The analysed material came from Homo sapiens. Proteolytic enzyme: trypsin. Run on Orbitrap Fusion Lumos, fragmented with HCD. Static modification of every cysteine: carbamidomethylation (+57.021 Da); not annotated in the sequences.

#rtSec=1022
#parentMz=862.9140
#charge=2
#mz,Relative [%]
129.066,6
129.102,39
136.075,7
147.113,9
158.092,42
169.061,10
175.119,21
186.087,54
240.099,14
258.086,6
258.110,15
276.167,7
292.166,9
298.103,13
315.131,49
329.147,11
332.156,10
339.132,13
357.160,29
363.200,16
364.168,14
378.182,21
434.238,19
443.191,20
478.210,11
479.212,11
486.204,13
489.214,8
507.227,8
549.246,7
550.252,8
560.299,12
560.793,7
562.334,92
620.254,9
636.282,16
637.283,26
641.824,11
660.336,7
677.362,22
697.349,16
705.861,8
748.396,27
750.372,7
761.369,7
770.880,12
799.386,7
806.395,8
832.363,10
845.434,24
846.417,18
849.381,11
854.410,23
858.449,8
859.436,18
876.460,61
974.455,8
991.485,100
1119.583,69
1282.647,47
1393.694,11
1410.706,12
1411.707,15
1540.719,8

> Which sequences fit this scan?
NAEQYKDQADKASTR
ID confidence: 99%
Lower-ranked matches: nothing close

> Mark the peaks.
136.075 → imm Y
158.092 → a2
169.061 → b2-NH3
175.119 → y1
186.087 → b2
240.099 → int(EQ-H2O)
258.110 → int(EQ)
276.167 → y2
292.166 → int(YK)
298.103 → b3-NH3
315.131 → b3
329.147 → int(AEQ)
363.200 → y3
434.238 → y4
443.191 → b4
560.299 → y10(2+)
562.334 → y5
641.824 → y11(2+)
660.336 → y6-NH3
677.362 → y6
697.349 → y12-NH3(2+)
705.861 → y12(2+)
748.396 → y7
761.369 → y13-H2O(2+)
832.363 → b7-NH3
849.381 → b7
854.410 → precursor-NH3(2+)
858.449 → y8-H2O
859.436 → y8-NH3
876.460 → y8
974.455 → y9-NH3
991.485 → y9
1119.583 → y10
1282.647 → y11
1393.694 → y12-NH3
1410.706 → y12
1411.707 → y12+i

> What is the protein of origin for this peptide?
Myosin-9 (MYH9, P35579), residues 1857 to 1871.